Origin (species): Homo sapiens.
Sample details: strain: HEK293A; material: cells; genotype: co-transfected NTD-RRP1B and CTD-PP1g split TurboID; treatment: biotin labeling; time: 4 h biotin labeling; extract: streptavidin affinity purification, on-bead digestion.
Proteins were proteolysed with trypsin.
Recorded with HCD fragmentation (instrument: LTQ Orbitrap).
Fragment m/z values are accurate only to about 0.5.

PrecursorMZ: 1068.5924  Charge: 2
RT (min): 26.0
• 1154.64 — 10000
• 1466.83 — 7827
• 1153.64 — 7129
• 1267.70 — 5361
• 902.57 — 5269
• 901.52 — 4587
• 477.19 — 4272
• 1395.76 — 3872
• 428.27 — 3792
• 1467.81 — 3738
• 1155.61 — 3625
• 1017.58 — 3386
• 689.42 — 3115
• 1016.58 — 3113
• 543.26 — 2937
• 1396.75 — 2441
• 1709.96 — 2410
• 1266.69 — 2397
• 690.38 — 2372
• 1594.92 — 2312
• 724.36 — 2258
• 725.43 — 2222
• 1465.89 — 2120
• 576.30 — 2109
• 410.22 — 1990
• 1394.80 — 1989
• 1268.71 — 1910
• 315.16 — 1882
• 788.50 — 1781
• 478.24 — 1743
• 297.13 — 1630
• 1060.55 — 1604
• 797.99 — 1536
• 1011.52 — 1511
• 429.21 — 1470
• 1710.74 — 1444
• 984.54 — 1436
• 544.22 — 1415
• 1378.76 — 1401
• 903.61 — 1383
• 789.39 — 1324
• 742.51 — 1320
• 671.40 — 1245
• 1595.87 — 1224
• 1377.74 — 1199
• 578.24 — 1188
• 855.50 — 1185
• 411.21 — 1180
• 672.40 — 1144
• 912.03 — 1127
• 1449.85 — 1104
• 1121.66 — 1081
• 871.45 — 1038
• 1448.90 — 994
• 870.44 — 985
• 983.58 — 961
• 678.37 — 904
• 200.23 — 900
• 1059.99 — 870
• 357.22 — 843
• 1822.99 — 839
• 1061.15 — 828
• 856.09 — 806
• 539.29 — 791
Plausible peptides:
1. DAKLDKAQIHDLVLVGGSTR | 0.99
Modified residues: none
Monoisotopic mass: 2135.1699 Da
Backbone bonds with an ion: 13 of 19
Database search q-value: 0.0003
Residues whose order the peaks leave open: D1-K3, G16-R20
Ions assigned: 297.13 b3-H2O, 315.16 b3, 410.22 b4-H2O, 428.27 b4, 429.21 b4 isotope, 477.19 y5, 478.24 y5 isotope, 543.26 b5, 544.22 b5 isotope, 576.30 y6, 671.40 b6, 689.42 y7, 724.36 b7-H2O, 742.51 b7, 788.50 y8, 870.44 b8, 901.52 y9, 902.57 y17-H2O^2+, 983.58 b9, 1016.58 y10, 1060.55 precursor-NH3^2+, 1153.64 y11, 1266.69 y12, 1377.74 y13-NH3, 1394.80 y13, 1465.89 y14